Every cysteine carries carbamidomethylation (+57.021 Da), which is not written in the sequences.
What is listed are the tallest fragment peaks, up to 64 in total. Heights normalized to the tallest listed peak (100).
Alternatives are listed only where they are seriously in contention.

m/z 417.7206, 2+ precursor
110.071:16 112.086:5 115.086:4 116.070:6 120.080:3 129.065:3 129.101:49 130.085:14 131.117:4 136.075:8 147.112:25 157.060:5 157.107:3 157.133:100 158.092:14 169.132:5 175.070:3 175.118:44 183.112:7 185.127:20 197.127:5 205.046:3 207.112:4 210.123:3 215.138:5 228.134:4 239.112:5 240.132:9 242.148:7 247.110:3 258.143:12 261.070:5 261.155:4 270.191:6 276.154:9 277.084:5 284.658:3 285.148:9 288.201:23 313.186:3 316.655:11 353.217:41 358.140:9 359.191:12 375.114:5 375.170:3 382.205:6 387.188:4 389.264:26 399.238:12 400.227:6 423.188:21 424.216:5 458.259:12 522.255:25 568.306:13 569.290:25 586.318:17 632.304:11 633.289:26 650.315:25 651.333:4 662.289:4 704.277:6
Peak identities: y1 +K = 147.112; y2 +E = 276.154; y3 +M[+15.9949] = 423.188; y4 +V = 522.255; y5 +Q = 650.315; y6++ +L = 382.205; b2 +AL = 185.127; b3 +Q = 313.186; y1-H2O = 129.101; y1-NH3 = 130.085; y2-H2O = 258.143; y3-CH4SO = 359.191; y4-CH4SO = 458.259; y5-CH4SO = 586.318; y5-H2O = 632.304; y5-NH3 = 633.289; y5-H2O++ = 316.655; a2 = 157.133; internal QVM[+15.9949] = 375.170
Leading candidate: ALQVM[+15.9949]EK (prob. 0.99)
Mods: oxidation on M5; Formula: C35H63N9O12S; Theoretical neutral mass: 833.4317 Da; From protein: Small ribosomal subunit protein mS27 (MRPS27, Q92552); Precursor neutral mass: 833.427 Da

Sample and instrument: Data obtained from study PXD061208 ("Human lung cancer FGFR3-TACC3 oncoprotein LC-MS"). Taxon: Homo sapiens. RIPA lysis, anti-FLAG M2 bead immunoprecipitation, FASP trypsin digestion; nanoLC (C18, 60 min gradient) on Orbitrap Exploris 480 with FAIMS (-40/-60 V), DDA HCD, label-free. Sample conditions: strain: A549; material: cell lysate immunoprecipitate; extract: anti-FLAG immunoprecipitation. Digestion: trypsin. These are HCD spectra acquired on Orbitrap Exploris 480.